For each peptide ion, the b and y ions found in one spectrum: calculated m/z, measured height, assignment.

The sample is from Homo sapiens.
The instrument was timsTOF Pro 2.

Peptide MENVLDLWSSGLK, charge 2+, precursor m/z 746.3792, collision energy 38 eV
1231.668 (4031) y11
1117.625 (4402) y10
1018.557 (7910) y9
1001.476 (5073) b8
905.473 (2686) y8
790.446 (6494) y7
677.362 (10000) y6
491.282 (9927) y5
474.202 (8804) b4
404.250 (7686) y4
375.133 (9028) b3

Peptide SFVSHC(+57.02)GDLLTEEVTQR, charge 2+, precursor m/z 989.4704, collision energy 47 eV
1260.643 (4104) y11
1217.562 (6719) b11
1116.514 (5674) b10
975.511 (5747) y8
890.346 (7163) b8
862.427 (3955) y7
761.379 (10000) y6
718.298 (3657) b6
558.267 (4702) b5
503.294 (7612) y4

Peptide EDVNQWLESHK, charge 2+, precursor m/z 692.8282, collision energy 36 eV
1041.511 (2524) y8
927.468 (2559) y7
885.410 (1030) b7
799.410 (2659) y6
772.326 (1960) b6
613.330 (7207) y5
500.246 (10000) y4
458.188 (1927) b4
371.204 (2925) y3